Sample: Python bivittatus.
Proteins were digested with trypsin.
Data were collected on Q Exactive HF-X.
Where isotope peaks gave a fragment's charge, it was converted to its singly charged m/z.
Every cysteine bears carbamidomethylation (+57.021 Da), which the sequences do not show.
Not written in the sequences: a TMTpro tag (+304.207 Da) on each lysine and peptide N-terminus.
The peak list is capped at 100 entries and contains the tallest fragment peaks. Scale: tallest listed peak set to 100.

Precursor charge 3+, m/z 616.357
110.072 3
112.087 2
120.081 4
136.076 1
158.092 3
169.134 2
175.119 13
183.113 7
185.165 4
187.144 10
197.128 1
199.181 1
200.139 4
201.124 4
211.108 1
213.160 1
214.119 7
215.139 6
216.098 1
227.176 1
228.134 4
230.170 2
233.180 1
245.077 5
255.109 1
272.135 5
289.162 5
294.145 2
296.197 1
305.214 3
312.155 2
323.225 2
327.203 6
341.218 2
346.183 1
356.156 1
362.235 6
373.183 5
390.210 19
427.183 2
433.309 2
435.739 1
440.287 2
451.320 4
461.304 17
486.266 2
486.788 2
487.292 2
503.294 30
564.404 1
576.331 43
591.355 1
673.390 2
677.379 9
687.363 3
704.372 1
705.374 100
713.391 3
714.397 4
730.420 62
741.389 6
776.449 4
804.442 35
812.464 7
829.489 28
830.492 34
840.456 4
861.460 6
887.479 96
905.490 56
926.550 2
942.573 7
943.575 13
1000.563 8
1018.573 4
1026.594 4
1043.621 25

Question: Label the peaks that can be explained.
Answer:
mz,ion
112.087,imm. R-NH3
158.092,y1-NH3
175.119,y1
183.113,int VT-H2O
185.165,int IV-CO
187.144,int TI-CO
197.128,int TI-H2O
199.181,int LL-CO
200.139,int NL-CO
201.124,int VT
213.160,int IV
214.119,int VN
215.139,int TI
216.098,int TN
227.176,int LL
228.134,int NL
245.077,int DE
272.135,y2-NH3
289.162,y2
305.214,tag ion
327.203,int IVN
341.218,int NLL
362.235,b1
373.183,y3-NH3
390.210,y3
433.309,a2
440.287,int IVNL
461.304,b2
486.266,y4-NH3
503.294,y4
576.331,b3
677.379,a4
687.363,b4-H2O
705.374,b4
713.391,y6-NH3
730.420,y6
776.449,a5
804.442,b5
812.464,y7-NH3
829.489,y7
887.479,b6-H2O
905.490,b6
942.573,y8
1000.563,b7-H2O
1018.573,b7
1026.594,y9-NH3
1043.621,y9

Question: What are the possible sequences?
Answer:
- GVDEVTIVNLLTNR - very strong

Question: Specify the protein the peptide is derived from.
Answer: Annexin (ANXA2, A0A9F2WG30), residues 51 to 64.

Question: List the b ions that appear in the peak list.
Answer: b1, b2, b3, b4, b5, b6 and b7.

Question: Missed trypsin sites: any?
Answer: No missed sites.